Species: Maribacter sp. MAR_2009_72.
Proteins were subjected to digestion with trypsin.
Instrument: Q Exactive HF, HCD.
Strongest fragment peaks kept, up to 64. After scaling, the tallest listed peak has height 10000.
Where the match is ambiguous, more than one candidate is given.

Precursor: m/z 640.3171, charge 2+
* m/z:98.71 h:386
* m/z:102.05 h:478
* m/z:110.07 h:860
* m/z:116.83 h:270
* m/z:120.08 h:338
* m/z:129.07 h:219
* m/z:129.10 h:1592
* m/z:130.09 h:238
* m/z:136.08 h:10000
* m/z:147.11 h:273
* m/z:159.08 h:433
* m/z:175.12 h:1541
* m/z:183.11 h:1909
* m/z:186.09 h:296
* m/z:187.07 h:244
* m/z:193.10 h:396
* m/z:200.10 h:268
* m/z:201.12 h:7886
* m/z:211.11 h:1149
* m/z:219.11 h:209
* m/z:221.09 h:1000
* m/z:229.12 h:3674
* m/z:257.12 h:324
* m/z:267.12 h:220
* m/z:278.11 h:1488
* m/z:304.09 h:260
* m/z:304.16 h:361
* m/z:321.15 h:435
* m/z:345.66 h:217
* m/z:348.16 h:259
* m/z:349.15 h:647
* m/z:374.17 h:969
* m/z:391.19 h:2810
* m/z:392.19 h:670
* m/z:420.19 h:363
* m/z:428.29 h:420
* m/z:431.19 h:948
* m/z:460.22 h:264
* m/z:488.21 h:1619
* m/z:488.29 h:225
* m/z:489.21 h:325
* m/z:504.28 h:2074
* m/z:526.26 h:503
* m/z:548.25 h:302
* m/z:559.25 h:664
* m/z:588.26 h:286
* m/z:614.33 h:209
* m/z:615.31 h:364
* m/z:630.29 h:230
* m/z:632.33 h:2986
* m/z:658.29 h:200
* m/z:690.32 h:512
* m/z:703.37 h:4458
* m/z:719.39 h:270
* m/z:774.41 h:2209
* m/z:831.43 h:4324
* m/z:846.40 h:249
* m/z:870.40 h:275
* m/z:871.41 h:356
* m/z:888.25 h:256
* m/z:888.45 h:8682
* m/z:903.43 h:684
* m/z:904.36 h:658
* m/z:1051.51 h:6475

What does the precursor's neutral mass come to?
1278.620 Da, the result of (m/z minus 1.00728) times 2.

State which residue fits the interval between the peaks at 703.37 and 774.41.
That is a gap of 71.04, so it matches alanine (A) (residue mass 71.04).

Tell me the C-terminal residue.
R, that is, arginine.

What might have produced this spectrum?
EVYGGAAQISER (99%)

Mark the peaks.
| m/z | ion |
|---|---|
| 102.05 | a1 |
| 129.07 | internal GA |
| 136.08 | imm(Y) |
| 175.12 | y1 |
| 186.09 | internal GGA |
| 193.10 | internal YG-CO |
| 200.10 | internal AQ |
| 201.12 | a2 |
| 211.11 | b2-H2O |
| 221.09 | internal YG |
| 229.12 | b2 |
| 257.12 | internal GGAA |
| 278.11 | internal YGG |
| 304.16 | y2 |
| 349.15 | internal YGGA |
| 374.17 | b3-H2O |
| 391.19 | y3 |
| 431.19 | b4-H2O |
| 488.21 | b5-H2O |
| 504.28 | y4 |
| 526.26 | y10^2+ |
| 559.25 | b6-H2O |
| 614.33 | y5-H2O |
| 615.31 | y5-NH3 |
| 630.29 | b7-H2O |
| 632.33 | y5 |
| 703.37 | y6 |
| 774.41 | y7 |
| 831.43 | y8 |
| 888.45 | y9 |
| 1051.51 | y10 |

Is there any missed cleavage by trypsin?
There are none.

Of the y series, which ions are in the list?
y1, y2, y3, y4, y5, y6, y7, y8, y9 and y10.

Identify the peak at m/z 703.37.
The ion at m/z 703.37 is y6, corresponding to the last 6 residues (AQISER), charge 1+.

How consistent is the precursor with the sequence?
The error is -0.6 ppm relative to the theoretical m/z of 640.3175.